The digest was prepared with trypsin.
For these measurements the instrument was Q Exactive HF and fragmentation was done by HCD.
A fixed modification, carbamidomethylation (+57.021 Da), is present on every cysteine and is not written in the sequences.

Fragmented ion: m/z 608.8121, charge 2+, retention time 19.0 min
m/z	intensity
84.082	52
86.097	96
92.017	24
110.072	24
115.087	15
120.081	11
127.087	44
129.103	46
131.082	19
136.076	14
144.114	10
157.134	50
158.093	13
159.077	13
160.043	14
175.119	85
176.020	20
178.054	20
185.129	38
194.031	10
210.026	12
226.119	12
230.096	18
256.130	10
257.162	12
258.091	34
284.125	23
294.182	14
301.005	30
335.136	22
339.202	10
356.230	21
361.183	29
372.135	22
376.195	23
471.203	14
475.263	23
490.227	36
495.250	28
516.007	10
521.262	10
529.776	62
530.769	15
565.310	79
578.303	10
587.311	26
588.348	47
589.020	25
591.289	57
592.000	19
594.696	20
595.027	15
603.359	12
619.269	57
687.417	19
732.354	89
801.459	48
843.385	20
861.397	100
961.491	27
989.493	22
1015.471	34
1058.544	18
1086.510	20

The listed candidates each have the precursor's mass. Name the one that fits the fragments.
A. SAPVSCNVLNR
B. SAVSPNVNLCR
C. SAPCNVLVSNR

C, i.e. SAPCNVLVSNR. Ion matches (b and y): 6 for A, 4 for B and 11 for C.

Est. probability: 0.99
Peaks accounted for: 86.097 imm. L/I, 131.082 a2+, 158.093 y1-NH3+, 159.077 b2+, 175.119 y1+, 256.130 b3+, 372.135 int. PCN, 376.195 y3+, 471.203 int. PCNV, 475.263 y4+, 521.262 y9-NH3++, 529.776 y9++, 588.348 y5+, 687.417 y6+, 801.459 y7+, 961.491 y8+, 1058.544 y9+